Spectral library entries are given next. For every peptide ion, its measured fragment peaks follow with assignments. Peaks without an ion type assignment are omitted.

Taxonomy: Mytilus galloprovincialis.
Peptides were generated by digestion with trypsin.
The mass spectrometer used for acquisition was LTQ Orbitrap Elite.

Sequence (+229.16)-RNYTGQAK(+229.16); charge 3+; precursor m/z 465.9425
101.071: 0.095 immonium Q
136.075: 0.733 immonium Y
230.170: 1.000 whole tag
250.660: 0.109 b2++
376.276: 0.646 y1
386.272: 0.251 b1
447.312: 0.889 y2
472.318: 0.250 a2
483.287: 0.874 b2-NH3
558.344: 0.154 y3-NH3
575.371: 0.142 y3
615.366: 0.217 y4-NH3
632.392: 0.442 y4
635.382: 0.305 a3
646.350: 0.405 b3-NH3
733.443: 0.119 y5
736.430: 0.355 a4
747.394: 0.098 b4-NH3
764.419: 0.121 b4
804.418: 0.210 b5-NH3
821.448: 0.270 b5
921.511: 0.582 a6
932.472: 0.128 b6-NH3
949.496: 0.398 b6
1020.530: 0.099 b7
How sure: 0.99